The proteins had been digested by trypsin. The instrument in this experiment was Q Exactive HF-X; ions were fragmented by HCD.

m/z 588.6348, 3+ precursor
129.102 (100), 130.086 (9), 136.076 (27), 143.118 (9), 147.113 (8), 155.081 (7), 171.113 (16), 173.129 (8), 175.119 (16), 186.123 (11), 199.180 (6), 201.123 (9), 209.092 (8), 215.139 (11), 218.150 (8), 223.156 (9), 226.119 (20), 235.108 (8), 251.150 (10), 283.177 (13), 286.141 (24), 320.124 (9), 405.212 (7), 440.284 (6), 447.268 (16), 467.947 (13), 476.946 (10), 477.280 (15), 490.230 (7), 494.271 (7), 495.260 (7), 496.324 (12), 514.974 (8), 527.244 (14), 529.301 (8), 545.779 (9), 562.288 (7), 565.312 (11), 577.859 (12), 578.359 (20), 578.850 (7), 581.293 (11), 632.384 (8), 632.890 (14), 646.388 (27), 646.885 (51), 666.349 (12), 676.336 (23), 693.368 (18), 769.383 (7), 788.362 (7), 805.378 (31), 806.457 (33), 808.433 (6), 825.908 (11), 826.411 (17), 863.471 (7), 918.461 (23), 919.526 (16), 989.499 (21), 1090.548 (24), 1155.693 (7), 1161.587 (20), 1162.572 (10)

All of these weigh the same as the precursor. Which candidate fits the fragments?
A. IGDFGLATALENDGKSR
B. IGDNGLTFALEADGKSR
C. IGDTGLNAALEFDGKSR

Choose A, IGDFGLATALENDGKSR. b and y ions matched: 16 for A, 6 for B and 6 for C.

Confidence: confident, 99%
Peak labels: a2 = 143.12 | b2 = 171.11 | y1 = 175.12 | b3 = 286.14 | int GDF = 320.12 | y4 = 447.27 | b5 = 490.23 | y9++ = 495.26 | y10++ = 545.78 | y11++ = 581.29 | y13++ = 666.35 | y6 = 676.34 | y7 = 805.38 | y16++ = 825.91 | y16++ isotope = 826.41 | y8 = 918.46 | y9 = 989.50 | y10 = 1090.55 | y11 = 1161.59
Another precursor seems to contribute: RRELLPLIYHHLLQAGYVR, 4+, precursor 587.59. Ions: y4 = 494.27 | y5 = 565.31 | y6 = 693.37 | y7 = 806.46